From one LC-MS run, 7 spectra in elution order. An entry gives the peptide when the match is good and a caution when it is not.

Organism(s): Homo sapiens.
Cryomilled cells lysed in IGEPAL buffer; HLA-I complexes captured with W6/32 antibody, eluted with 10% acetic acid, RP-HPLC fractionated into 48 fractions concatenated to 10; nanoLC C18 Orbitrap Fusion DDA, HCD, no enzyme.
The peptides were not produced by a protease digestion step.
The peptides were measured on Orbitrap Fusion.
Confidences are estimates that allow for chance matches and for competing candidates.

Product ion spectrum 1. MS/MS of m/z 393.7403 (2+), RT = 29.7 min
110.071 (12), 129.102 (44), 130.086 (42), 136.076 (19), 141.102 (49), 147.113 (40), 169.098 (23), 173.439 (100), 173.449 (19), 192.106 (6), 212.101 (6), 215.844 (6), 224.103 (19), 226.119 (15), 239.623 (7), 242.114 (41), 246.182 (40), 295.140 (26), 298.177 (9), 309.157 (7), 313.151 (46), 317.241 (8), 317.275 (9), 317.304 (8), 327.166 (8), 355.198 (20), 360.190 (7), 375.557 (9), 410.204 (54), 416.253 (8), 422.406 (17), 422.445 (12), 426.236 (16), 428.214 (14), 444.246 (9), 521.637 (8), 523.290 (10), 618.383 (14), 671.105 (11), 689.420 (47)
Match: PAGTTIVK
Confidence in the match: confident, 99%
Chemical formula: C35H63N9O11; Monoisotopic mass: 785.4647 Da
What each peak is:
ion	m/z
y1-H2O	129.102
y1-NH3	130.086
a2	141.102
y1	147.113
b2	169.098
b3	226.119
y2	246.182
b4-H2O	309.157
b4	327.166
b5-H2O	410.204
b5	428.214
b6-H2O	523.290
y6	618.383
y7	689.420

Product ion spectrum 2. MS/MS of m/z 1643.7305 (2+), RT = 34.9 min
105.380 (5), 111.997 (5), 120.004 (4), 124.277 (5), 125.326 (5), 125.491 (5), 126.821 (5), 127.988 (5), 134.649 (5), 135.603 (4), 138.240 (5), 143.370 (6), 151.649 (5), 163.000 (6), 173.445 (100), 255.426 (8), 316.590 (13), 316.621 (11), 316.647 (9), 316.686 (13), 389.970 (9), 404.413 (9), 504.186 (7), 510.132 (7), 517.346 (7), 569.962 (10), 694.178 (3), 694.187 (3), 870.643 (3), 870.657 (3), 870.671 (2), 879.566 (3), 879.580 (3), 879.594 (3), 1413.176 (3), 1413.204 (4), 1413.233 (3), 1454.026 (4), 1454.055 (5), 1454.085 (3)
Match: no peptide assigned

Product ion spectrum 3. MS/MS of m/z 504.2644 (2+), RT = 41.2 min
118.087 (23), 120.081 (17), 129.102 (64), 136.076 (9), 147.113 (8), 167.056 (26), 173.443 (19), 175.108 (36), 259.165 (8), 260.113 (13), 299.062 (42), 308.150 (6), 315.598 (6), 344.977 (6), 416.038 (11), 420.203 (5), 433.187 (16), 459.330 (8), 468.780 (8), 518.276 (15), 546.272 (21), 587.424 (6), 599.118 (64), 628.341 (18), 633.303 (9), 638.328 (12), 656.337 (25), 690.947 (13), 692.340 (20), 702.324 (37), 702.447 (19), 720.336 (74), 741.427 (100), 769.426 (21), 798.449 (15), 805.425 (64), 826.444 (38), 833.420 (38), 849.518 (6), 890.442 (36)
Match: REM(ox)ISSLGV
Confidence in the match: confident, 98%
Chemical formula: C41H74N12O15S; Monoisotopic mass: 1006.5117 Da
What each peak is:
ion	m/z
y1	118.087
y2	175.108
b5-H2O(2+)	308.150
b3	433.187
a4	518.276
b4	546.272
b5	633.303
b6-CH4SO	656.337
a6	692.340
b6-H2O	702.324
b6	720.336
b7-CH4SO	769.426
a7	805.425
b8-CH4SO	826.444
b7	833.420
b8	890.442

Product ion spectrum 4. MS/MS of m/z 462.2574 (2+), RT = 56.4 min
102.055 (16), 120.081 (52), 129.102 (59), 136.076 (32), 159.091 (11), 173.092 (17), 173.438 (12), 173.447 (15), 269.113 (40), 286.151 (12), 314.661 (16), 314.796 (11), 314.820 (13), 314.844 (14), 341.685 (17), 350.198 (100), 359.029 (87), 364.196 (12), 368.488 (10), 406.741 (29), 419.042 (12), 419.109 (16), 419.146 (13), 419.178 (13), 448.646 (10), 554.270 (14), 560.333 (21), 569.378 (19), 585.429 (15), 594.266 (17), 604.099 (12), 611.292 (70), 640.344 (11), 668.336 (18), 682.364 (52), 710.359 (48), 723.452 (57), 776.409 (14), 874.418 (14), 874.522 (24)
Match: no reliable match

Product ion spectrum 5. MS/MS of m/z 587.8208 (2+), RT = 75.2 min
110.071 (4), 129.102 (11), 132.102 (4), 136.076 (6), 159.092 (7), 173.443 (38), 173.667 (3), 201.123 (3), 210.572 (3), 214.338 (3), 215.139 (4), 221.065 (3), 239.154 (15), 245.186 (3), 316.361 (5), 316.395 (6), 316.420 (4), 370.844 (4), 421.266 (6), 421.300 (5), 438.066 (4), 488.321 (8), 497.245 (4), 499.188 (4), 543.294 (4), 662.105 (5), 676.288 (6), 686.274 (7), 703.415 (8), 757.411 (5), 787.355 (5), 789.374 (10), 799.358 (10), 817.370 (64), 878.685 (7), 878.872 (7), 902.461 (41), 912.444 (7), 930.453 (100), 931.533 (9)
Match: no peptide assigned

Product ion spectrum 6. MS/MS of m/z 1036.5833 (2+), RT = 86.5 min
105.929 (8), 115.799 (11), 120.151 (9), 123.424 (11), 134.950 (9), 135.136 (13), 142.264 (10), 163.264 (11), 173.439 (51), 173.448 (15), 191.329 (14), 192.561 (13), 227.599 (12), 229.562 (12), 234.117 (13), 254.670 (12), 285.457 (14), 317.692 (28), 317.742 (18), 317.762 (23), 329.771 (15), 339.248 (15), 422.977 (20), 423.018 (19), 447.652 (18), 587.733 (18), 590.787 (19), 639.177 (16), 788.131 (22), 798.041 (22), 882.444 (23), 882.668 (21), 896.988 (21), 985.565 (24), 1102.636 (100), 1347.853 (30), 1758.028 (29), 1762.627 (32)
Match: unassigned

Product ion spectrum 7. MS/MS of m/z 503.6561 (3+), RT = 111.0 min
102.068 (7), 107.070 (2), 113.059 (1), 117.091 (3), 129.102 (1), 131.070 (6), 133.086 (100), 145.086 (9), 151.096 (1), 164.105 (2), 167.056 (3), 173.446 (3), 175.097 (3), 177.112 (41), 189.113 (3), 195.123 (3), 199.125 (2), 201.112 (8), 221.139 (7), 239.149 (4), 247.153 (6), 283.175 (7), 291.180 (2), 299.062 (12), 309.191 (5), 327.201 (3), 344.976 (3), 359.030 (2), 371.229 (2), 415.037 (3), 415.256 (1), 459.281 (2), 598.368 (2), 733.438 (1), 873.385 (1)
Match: unidentified